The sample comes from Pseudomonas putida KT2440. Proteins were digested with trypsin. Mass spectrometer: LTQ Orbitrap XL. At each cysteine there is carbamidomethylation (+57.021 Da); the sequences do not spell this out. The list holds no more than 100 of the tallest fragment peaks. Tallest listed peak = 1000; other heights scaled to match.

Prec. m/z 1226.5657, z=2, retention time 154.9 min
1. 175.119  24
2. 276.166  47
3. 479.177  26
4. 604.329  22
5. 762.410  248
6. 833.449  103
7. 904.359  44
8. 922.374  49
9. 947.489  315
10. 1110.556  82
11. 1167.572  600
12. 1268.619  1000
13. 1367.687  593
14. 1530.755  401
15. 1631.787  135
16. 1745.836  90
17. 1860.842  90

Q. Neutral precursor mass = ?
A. Result 2451.117 Da; calc: (m/z − 1.00728) × 2.

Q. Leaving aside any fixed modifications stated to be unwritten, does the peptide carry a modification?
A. None.

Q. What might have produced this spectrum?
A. LDSEFDNTYVTGYNAGTNTLTR (0.99)

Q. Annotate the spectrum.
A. 1268.619: y(12); 1167.572: y(11); 1367.687: y(13); 1530.755: y(14); 947.489: y(9); 762.410: y(7); 1631.787: y(15); 833.449: y(8); 1860.842: y(17); 1745.836: y(16); 1110.556: y(10); 922.374: b(8); 276.166: y(2); 904.359: b(8)-H2O; 479.177: int DSEF; 175.119: y(1)

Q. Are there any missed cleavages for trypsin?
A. No missed sites.

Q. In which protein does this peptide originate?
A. Outer membrane ferric siderophore receptor (PP_0267, Q88R67), residues 305 to 326.

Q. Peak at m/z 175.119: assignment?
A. m/z 175.119 is assigned as y(1), that is, the last residue (R), charge 1+.